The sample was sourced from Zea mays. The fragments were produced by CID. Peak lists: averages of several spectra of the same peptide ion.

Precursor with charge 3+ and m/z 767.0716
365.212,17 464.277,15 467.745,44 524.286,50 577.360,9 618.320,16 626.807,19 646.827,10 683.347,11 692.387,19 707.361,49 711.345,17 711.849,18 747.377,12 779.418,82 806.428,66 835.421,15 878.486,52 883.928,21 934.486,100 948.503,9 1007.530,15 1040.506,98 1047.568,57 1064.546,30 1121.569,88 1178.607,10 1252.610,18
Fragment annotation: 365.21 y3; 464.28 y4; 467.75 b8^2; 524.29 b9^2; 577.36 y5; 618.32 b11^2; 626.81 y12^2; 646.83 b12^2; 683.35 y13^2; 692.39 y6; 707.36 b6; 711.35 b13^2; 711.85 b13^2 iso1; 747.38 y14^2; 779.42 y7; 806.43 b7; 878.49 y8; 934.49 b8; 1007.53 y9; 1047.57 b9; 1064.55 y10; 1121.57 y11; 1178.61 b10; 1252.61 y12
Possible identities: {"IVHDELVQLMGGEVSDIVFAK": 0.99}
Modifications: none; Explained intensity: 85%; Cleavages seen: 13 of 20; Order not shown by the fragments: I1-L6, F19-K21